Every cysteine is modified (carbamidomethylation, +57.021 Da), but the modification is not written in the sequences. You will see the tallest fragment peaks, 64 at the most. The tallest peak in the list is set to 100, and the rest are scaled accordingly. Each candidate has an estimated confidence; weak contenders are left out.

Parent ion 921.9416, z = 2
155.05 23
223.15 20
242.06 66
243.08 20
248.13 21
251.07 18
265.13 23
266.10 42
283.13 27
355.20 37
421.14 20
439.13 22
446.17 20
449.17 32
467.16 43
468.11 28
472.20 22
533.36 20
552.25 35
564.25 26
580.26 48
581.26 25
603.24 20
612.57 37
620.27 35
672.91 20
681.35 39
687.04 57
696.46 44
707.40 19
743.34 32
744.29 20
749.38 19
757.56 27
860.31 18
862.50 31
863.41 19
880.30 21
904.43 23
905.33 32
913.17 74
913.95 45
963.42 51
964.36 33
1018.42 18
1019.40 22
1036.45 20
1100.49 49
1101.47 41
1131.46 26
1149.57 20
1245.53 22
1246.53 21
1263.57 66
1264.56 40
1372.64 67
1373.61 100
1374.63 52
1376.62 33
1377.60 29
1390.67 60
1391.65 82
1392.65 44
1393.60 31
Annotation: 155.05 [y1 +K[Label:13C(6)15N(2)]] | 283.13 [y2 +Q] | 446.17 [y3 +Y] | 533.36 [y4 +S] | 620.27 [y5 +S] | 749.38 [y6 +E] | 862.50 [y7 +L] | 963.42 [y8 +T] | 1100.49 [y9 +H] | 1263.57 [y10 +Y] | 1376.62 [y11 +L] | 757.56 [y12²⁺ +H] | 467.16 [b4] | 580.26 [b5 +L] | 743.34 [b6 +Y] | 880.30 [b7 +H] | 265.13 [y2-H2O] | 603.24 [y5-NH3] | 1245.53 [y10-H2O] | 449.17 [b4-H2O] | 439.13 [a4] | 552.25 [a5] | 913.17 [prec-H2O²⁺] | 863.41 [y7 M+1] | 964.36 [y8 M+1] | 1101.47 [y9 M+1] | 1264.56 [y10 M+1] | 1377.60 [y11 M+1]
Suggested sequence: EAEHLYHTLESSYQK[Label:13C(6)15N(2)] 0.99
Mods: a heavy SILAC label on K15; Error: +0.6 ppm; Intensity explained: 43%; Protein match: CLIP-associating protein 1 (CLASP1, Q7Z460); Location: 520-534; Protein's organism: Homo sapiens; Observed mass: 1841.869 Da

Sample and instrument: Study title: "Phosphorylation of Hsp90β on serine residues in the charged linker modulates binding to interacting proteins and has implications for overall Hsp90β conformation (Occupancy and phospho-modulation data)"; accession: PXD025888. Organism: Homo sapiens. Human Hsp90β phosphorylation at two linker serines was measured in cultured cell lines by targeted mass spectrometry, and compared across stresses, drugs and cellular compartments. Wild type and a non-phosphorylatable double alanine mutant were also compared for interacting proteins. Acquisition instrument: Orbitrap Fusion. MS2 resolution: low (0.5 m/z tolerance).